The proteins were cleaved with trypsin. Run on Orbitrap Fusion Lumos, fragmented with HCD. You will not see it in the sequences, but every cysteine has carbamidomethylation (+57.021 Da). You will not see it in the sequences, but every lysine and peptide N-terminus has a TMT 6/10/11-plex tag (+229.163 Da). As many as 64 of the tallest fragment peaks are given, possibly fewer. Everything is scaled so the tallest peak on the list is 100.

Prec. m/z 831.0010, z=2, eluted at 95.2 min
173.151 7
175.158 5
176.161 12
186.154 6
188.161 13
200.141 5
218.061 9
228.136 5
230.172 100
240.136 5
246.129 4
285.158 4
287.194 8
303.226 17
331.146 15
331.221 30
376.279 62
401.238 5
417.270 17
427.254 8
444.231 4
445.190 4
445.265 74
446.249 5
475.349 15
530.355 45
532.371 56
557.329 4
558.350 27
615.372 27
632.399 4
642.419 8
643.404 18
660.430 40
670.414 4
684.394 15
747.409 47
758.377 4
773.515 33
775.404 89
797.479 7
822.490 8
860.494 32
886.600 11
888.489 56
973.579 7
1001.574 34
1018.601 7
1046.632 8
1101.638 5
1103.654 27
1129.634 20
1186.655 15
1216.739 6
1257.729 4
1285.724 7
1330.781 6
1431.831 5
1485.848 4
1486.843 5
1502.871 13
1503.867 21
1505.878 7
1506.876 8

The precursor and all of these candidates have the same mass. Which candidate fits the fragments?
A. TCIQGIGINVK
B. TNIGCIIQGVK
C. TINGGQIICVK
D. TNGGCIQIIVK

B fits best.

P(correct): 0.99
Marked peaks:
230.172 whole tag
775.404 b5
445.265 b2
376.279 y1
888.489 b6
532.371 y3
747.409 a5
530.355 a3
660.430 y4
1001.574 b7
773.515 y5
860.494 a6
331.221 b1
558.350 b3
1103.654 y8
615.372 b4
1129.634 b8
643.404 y4-NH3
303.226 a1
417.270 a2
475.349 y2
1186.655 b9
331.146 IGC internal
886.600 y6
218.061 GC internal
822.490 parent-NH3^2
642.419 y4-H2O
427.254 b2-H2O
1046.632 y7
1285.724 b10
973.579 a7
1216.739 y9
1330.781 y10
1101.638 a8
228.136 NI internal
200.141 NI-CO internal
445.190 NIGC internal
444.231 IGCI internal
758.377 b5-NH3
285.158 NIG internal
1257.729 a10